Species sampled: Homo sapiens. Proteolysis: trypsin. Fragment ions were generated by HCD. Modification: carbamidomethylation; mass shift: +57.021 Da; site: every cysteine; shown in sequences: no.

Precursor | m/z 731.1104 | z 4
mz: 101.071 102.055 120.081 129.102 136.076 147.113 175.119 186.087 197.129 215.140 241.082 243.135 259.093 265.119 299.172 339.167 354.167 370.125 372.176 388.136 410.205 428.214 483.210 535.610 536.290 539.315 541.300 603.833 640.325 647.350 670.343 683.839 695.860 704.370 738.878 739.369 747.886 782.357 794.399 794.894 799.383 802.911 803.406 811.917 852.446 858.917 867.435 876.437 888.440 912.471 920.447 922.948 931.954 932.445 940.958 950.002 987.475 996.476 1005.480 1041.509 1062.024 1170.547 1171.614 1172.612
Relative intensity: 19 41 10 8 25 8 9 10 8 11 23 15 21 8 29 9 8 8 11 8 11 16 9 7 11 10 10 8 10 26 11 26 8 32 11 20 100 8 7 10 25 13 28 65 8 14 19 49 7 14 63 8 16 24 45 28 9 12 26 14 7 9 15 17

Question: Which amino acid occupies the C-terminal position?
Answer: Lysine [K].

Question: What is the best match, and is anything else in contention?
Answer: LGQLEEELEEEQSNSELLNDRYRK
P(correct): 98%

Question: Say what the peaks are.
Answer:
101.07 immonium Q
102.06 immonium E
129.10 y1-H2O
136.08 immonium Y
147.11 y1
186.09 int GQ
215.14 int LE-CO
241.08 int EE-H2O
243.14 int LE
259.09 int EE
299.17 b3
354.17 int LEE-H2O
370.13 int EEE-H2O
372.18 int LEE
388.14 int EEE
428.21 int GQLE
539.32 y8(2+)
541.30 b5
603.83 y9(2+)
647.35 y10(2+)
670.34 b6
695.86 y11-NH3(2+)
704.37 y11(2+)
738.88 y12-H2O(2+)
739.37 y12-NH3(2+)
747.89 y12(2+)
782.36 b7-NH3
799.38 b7
802.91 y13-H2O(2+)
803.41 y13-NH3(2+)
811.92 y13(2+)
867.44 y14-H2O(2+)
876.44 y14(2+)
912.47 b8
931.95 y15-H2O(2+)
932.45 y15-NH3(2+)
940.96 y15(2+)
996.48 y16-H2O(2+)
1005.48 y16(2+)
1041.51 b9
1062.02 y17(2+)
1170.55 b10

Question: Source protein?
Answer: Myosin-14 (MYH14, Q7Z406), residues 1755 to 1778.

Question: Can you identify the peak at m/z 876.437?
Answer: The identity of the m/z 876.437 peak is y14(2+): the last 14 residues (EQSNSELLNDRYRK), charge 2+.

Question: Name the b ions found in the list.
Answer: b3, b5, b6, b7, b8, b9 and b10.